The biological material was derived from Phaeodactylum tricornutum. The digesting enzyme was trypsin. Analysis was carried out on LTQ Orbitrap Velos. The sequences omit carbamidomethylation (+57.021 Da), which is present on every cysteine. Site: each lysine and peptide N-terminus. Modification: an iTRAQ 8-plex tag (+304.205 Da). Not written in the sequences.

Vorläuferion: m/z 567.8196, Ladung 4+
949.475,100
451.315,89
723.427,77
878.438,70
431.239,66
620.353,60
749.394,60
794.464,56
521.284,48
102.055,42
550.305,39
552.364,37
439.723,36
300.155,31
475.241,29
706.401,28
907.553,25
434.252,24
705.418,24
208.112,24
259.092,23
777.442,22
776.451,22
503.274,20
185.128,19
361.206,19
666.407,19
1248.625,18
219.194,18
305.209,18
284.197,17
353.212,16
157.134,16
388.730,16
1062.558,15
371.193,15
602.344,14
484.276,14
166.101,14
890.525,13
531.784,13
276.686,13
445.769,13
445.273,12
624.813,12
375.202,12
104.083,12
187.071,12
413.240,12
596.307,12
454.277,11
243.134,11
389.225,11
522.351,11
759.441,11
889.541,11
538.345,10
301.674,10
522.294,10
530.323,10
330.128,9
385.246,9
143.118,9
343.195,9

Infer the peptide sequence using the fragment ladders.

Precursor at m/z 567.8196 and 4+, hence neutral mass 2267.249 Da.

In the y series, reading runs from the C-terminus and begins at water plus a proton (19.018):
y1 451.315: +432.297 = K(+304.21)
y2 552.364: +101.049 = T
y3 666.407: +114.043 = N
y4 723.427: +57.020 = G
y5 794.464: +71.037 = A
y6 907.553: +113.089 = L/I
Going from the last y ion to the whole peptide (MH+): 1360.70 = residues left unassigned

Series: b; read from: N-terminus; start: a proton (1.007):
b1 434.252: +433.245 = E with the terminal +304.21
b2 521.284: +87.032 = S
b3 620.353: +99.069 = V
b4 749.394: +129.041 = E
b5 878.438: +129.044 = E
b6 949.475: +71.037 = A
b7 1062.558: +113.083 = L/I
b ion 1248.625: +186.067 = tentatively W, or A + D, or E + G, order unknown

The complement of y 907.553 lies 113.09 from b 1248.625: L/I

Together the steps give ESVEEAL[gap 186.067]LLAGNTK, with each open stretch written as its mass. Leu and Ile weigh the same, so both are written L.

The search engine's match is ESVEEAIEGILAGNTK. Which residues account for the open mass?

EG weighs 186.064, for the gap of 186.067.
Whole peptide: calculated 2267.247 Da, measured 2267.249.

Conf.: 99%
Assignments: 102.055 (imm(E)) | 157.134 (internal AI-CO) | 185.128 (internal AI) | 187.071 (internal EG) | 243.134 (internal IE) | 259.092 (internal EE) | 276.686 (y2++) | 284.197 (internal GIL) | 300.155 (internal IEG) | 305.209 (whole tag) | 330.128 (internal EEA) | 353.212 (y4-H2O++) | 371.193 (internal AIEG) | 388.730 (y5-H2O++) | 389.225 (y5-NH3++) | 413.240 (internal IEGI) | 434.252 (b1+) | 445.273 (y6-H2O++) | 445.769 (y6-NH3++) | 451.315 (y1+) | 454.277 (y6++) | 503.274 (b2-H2O+) | 521.284 (b2+) | 530.323 (y8-H2O++) | 552.364 (y2+) | 602.344 (b3-H2O+) | 620.353 (b3+) | 666.407 (y3+) | 705.418 (y4-H2O+) | 706.401 (y4-NH3+) | 723.427 (y4+) | 749.394 (b4+) | 776.451 (y5-H2O+) | 777.442 (y5-NH3+) | 794.464 (y5+) | 878.438 (b5+) | 889.541 (y6-H2O+) | 890.525 (y6-NH3+) | 907.553 (y6+) | 949.475 (b6+) | 1062.558 (b7+) | 1248.625 (b9+)